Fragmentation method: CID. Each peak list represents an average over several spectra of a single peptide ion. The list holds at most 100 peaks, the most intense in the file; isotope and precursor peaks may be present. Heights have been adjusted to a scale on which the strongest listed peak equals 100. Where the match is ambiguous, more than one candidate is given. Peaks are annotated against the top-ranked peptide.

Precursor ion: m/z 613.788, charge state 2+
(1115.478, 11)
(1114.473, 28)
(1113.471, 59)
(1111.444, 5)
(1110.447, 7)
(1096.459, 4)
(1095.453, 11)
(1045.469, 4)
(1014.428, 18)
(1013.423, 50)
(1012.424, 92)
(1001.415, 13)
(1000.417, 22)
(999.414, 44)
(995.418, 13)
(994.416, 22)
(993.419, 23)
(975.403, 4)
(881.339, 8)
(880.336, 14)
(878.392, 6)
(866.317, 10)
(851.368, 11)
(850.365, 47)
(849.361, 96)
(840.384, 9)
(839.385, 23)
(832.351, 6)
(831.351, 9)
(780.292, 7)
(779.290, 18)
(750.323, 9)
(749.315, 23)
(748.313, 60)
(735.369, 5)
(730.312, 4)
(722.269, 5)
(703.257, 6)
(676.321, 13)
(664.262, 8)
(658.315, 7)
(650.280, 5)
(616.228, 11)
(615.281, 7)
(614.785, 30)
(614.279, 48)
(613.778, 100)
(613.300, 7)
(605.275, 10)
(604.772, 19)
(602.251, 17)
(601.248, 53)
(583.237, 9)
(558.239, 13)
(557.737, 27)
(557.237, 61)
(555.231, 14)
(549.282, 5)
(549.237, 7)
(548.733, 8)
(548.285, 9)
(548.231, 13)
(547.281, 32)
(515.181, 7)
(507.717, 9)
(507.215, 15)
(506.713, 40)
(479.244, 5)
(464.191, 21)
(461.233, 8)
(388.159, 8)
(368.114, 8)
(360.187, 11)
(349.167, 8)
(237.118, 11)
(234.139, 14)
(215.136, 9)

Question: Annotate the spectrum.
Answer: precursor^2 613.778, y7 849.361, y8 1012.424, y9^2 557.237, y6 748.313, y9 1113.471, y5 601.248, y8 iso1 1013.423, precursor^2 iso1 614.279, y7 iso1 850.365, y8^2 506.713, precursor^2 iso2 614.785, y9 iso1 1114.473, y9^2 iso1 557.737, b8 993.419, y6 iso1 749.315, b8 iso1 994.416, y4 464.191, precursor-H2O^2 604.772, y8 iso2 1014.428, y5 iso1 602.251, y8^2 iso1 507.215, y2 234.139, y9^2 iso2 558.239, y9-H2O^2 548.231, b8 iso2 995.418, y7 iso2 851.368, b3-H2O 360.187, y9 iso2 1115.478, y9-H2O 1095.453, precursor-H2O^2 iso1 605.275, b2 215.136, y5-H2O 583.237, y7-H2O 831.351, y6 iso2 750.323, y8^2 iso2 507.717, y9-H2O^2 iso1 548.733, b4-H2O 461.233, int. HDD 368.114, y3 349.167, int. FHDD 515.181, int. YTFH 549.237, precursor^2 iso3 615.281, b7 878.392, y7-H2O iso1 832.351, b4 479.244, y6-H2O 730.312, b8-H2O 975.403, y9-H2O iso1 1096.459

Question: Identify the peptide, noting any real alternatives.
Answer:
  ITYTFHDDSK (99%)

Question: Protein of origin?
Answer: Eukaryotic translation initiation factor isoform 4E-2 (O81482), residues 195 to 204.

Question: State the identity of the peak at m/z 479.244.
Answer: m/z 479.244 is labelled b4, which refers to the first 4 residues (ITYT), charge 1+.

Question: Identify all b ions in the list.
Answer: b2, b4, b7 and b8.